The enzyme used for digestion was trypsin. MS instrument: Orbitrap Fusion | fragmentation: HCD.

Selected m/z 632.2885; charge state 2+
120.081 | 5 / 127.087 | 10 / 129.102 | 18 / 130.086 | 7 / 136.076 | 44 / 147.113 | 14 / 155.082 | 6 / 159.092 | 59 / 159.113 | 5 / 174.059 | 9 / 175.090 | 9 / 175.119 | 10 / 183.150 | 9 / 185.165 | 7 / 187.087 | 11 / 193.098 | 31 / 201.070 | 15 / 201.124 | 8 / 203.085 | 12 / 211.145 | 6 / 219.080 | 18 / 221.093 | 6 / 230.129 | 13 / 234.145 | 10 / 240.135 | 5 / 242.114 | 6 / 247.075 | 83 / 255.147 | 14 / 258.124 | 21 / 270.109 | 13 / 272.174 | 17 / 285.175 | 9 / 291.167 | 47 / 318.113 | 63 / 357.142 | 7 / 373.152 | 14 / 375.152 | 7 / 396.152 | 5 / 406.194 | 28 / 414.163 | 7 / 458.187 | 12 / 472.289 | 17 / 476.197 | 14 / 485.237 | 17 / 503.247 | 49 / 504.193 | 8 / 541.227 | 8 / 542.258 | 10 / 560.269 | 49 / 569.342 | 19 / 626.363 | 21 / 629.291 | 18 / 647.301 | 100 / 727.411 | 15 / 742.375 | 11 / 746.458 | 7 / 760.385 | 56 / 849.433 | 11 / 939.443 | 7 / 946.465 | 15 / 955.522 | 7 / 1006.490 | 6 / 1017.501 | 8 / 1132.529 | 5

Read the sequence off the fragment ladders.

The precursor's neutral mass is 1262.562 Da, given m/z 632.2885 and charge 2+.

y ladder (C-terminus first), start = water + proton (19.018):
y1 147.113: +128.095 = K
y2 234.145: +87.032 = S
y3 291.167: +57.022 = G
y4 406.194: +115.027 = perhaps D
y5 503.247: +97.053 = P
y6 560.269: +57.022 = G
y7 647.301: +87.032 = S
y8 760.385: +113.084 = L/I
y9 946.465: +186.080 = W
y10 1017.501: +71.036 = A
y11 1132.529: +115.028 = D
Between the last y ion and the whole peptide (MH+): 131.04 = M

b-ion ladder, read starting at the N-terminus, from a single proton (1.007):
b2 247.075: +246.068 = a mass that would fit D + M
b3 318.113: +71.038 = A
b4 504.193: +186.080 = W

That gives MDAWLSGP[115.027]GSK; these steps do not settle the rest. L stands for leucine or isoleucine, which have the same mass.

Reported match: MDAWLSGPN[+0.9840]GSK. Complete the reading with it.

The gap of 115.027 is N[+0.9840], calculated 115.027.
The peptide's calculated mass is 1262.560 Da.

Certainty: 0.99
Matched peaks:
* 127.087 = internal-GP-CO
* 129.102 = y1-H2O
* 130.086 = y1-NH3
* 147.113 = y1
* 155.082 = internal-GP
* 159.092 = imm. W
* 201.124 = internal-LS
* 219.080 = a2
* 230.129 = internal-AW-CO
* 234.145 = y2
* 242.114 = internal-SGP
* 247.075 = b2
* 258.124 = internal-AW
* 270.109 = internal-GPN[+0.9840]
* 291.167 = y3
* 318.113 = b3
* 357.142 = internal-SGPN[+0.9840]
* 373.152 = internal-DAW
* 406.194 = y4
* 476.197 = a4
* 485.237 = y5-H2O
* 503.247 = y5
* 504.193 = b4
* 542.258 = y6-H2O
* 560.269 = y6
* 629.291 = y7-H2O
* 647.301 = y7
* 742.375 = y8-H2O
* 760.385 = y8
* 946.465 = y9
* 1017.501 = y10
* 1132.529 = y11